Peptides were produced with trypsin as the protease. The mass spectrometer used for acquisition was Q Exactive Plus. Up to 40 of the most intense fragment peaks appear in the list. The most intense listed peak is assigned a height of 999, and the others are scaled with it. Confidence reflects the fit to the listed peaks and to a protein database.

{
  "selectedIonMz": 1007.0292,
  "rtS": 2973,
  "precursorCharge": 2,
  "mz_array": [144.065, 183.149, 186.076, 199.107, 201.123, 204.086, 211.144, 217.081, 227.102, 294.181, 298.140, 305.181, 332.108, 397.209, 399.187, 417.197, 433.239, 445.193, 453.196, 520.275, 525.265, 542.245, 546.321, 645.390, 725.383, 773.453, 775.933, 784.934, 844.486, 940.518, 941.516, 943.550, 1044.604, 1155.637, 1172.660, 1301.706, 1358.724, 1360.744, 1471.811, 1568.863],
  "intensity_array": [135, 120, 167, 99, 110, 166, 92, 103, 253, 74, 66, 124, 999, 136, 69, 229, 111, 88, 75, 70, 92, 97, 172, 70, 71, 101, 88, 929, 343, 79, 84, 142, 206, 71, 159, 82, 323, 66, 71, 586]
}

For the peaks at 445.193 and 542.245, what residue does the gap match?
Observed 97.052, residue mass 97.053, matched to proline (P).

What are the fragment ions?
[(305.181, "y(3) +SAK"), (433.239, "y(4) +Q"), (546.321, "y(5) +L"), (645.390, "y(6) +V"), (773.453, "y(7) +Q"), (844.486, "y(8) +A"), (943.550, "y(9) +V"), (1044.604, "y(10) +T"), (1172.660, "y(11) +Q"), (1301.706, "y(12) +E"), (1358.724, "y(13) +G"), (1471.811, "y(14) +L"), (1568.863, "y(15) +P"), (784.934, "y(15)++"), (217.081, "b(2) +TD"), (332.108, "b(3) +D"), (445.193, "b(4) +I"), (542.245, "b(5) +P"), (201.123, "y(2)-NH3"), (1155.637, "y(11)-NH3"), (775.933, "y(15)-H2O++"), (417.197, "a(4)"), (183.149, "internal IP-CO"), (211.144, "internal IP"), (397.209, "internal PLGE"), (525.265, "internal PLGEQ")]

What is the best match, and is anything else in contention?
TDDIPLGEQTVAQVLQSAK, 0.99

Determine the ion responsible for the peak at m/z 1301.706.
m/z 1301.706 is identified as y(12), representing the last 12 residues (EQTVAQVLQSAK), charge 1+.

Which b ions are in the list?
b2, b3, b4 and b5.

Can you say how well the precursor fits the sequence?
Compared with the calculated m/z (1007.0286), the error amounts to +0.6 ppm.

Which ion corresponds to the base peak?
The peak at m/z 332.108 belongs to b(3), i.e. the first 3 residues (TDD), charge 1+.